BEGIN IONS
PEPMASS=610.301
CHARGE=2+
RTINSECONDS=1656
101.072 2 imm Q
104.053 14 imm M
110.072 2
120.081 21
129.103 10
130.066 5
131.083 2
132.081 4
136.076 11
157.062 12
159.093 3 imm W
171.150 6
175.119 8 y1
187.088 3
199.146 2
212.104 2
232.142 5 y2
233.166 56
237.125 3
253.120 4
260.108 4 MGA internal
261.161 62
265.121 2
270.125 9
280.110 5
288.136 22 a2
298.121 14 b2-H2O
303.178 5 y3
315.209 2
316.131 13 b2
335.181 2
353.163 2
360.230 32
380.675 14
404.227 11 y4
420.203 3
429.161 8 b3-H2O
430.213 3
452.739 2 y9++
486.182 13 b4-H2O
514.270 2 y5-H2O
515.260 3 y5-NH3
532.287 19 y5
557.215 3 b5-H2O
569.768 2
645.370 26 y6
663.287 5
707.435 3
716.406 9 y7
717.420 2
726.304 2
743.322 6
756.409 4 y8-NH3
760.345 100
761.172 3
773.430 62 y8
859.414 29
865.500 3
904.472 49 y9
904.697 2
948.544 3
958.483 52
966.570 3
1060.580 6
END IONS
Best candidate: EWMGALQTAGR
Certainty: 0.99
PTMs: none
Molecular formula: C52H82N16O16S
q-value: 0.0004
Observed mass: 1218.587 Da
Order not fixed by the main ion series: E1-W2

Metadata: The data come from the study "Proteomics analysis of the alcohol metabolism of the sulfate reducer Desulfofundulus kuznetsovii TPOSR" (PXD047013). The specimen is from Desulfofundulus sp. TPOSR. Sample conditions: strain: TPOSR (DSM 110707); genome: GCF_011393055.1; material: cells; treatment: lactate (20 mM) as electron donor; time: mid-exponential phase. Enzymatic digestion was performed using trypsin. MS2 spectra: HCD, acquired on Orbitrap Exploris 480.